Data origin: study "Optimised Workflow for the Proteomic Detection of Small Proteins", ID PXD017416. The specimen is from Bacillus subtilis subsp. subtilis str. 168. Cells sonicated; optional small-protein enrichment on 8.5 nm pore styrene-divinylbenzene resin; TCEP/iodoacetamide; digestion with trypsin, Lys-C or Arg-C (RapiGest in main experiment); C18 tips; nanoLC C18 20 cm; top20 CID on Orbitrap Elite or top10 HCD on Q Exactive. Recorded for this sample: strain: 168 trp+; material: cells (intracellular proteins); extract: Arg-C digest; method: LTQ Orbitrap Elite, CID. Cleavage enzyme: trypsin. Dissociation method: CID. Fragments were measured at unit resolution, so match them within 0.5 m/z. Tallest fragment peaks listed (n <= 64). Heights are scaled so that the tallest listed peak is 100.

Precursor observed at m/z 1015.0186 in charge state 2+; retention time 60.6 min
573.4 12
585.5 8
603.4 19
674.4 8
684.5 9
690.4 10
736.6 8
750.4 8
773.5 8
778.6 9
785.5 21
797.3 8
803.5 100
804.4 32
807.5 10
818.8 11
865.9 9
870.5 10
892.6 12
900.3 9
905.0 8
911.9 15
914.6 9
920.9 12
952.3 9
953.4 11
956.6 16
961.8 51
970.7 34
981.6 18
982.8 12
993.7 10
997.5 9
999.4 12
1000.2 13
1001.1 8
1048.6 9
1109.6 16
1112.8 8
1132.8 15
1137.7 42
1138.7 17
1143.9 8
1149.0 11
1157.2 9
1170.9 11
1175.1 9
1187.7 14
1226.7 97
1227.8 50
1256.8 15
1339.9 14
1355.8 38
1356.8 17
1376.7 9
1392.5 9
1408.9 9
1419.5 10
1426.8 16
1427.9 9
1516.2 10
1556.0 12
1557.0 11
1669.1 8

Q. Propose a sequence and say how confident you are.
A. TEMKISLPENLVAELDGVA
Chance of being right: 0.99

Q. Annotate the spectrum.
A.
585.5: b5-H2O
603.4: y6 or b5
674.4: y7
690.4: b6
773.5: y8
778.6: b14^2
785.5: b7-H2O
803.5: b7
804.4: b7 13C
900.3: y17^2
970.7: b18^2
1112.8: y11-NH3
1226.7: y12
1227.8: y12 13C
1256.8: b11
1355.8: b12
1356.8: b12 13C
1408.9: b13-H2O or y14-H2O
1426.8: y14 or b13
1556.0: b14
1557.0: b14 13C
1669.1: b15

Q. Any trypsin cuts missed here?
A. 1; cleavage was missed after K4.